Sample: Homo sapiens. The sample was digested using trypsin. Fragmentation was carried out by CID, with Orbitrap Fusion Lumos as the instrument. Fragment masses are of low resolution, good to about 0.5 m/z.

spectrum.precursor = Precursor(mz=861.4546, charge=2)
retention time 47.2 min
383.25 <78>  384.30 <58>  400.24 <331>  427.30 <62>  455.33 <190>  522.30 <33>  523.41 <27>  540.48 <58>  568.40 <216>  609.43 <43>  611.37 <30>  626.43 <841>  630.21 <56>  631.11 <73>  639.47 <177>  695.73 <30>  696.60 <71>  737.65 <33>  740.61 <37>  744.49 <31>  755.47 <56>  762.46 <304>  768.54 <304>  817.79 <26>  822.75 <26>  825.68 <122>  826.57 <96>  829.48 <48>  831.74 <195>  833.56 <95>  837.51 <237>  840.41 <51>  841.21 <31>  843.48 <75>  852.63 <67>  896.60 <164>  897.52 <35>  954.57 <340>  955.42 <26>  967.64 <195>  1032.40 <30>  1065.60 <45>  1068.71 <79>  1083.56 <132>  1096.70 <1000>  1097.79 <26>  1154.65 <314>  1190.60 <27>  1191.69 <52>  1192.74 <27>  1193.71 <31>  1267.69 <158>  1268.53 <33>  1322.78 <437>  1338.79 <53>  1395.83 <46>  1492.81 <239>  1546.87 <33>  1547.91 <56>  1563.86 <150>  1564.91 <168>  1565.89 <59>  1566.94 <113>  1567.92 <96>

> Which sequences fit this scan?
(tmt)-PGALAEGAAEPEPQR [99%]

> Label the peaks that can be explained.
383.25 y(3)-17; 384.30 b(2); 400.24 y(3); 427.30 a(3); 455.33 b(3); 540.48 a(4); 568.40 b(4); 609.43 y(5)-17; 626.43 y(5); 639.47 b(5); 740.61 a(6); 755.47 y(6); 768.54 b(6); 825.68 b(7); 852.63 prec-18^2; 896.60 b(8); 954.57 y(9); 955.42 y(9) M+1; 967.64 b(9); 1065.60 y(10)-18; 1068.71 a(10); 1083.56 y(10); 1096.70 b(10); 1097.79 b(10) M+1; 1154.65 y(11); 1193.71 b(11); 1267.69 y(12); 1268.53 y(12) M+1; 1322.78 b(12); 1338.79 y(13); 1395.83 y(14); 1547.91 b(14)

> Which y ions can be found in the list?
y3, y5, y6, y9, y10, y11, y12, y13 and y14.

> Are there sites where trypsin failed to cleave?
Missed cleavages: none.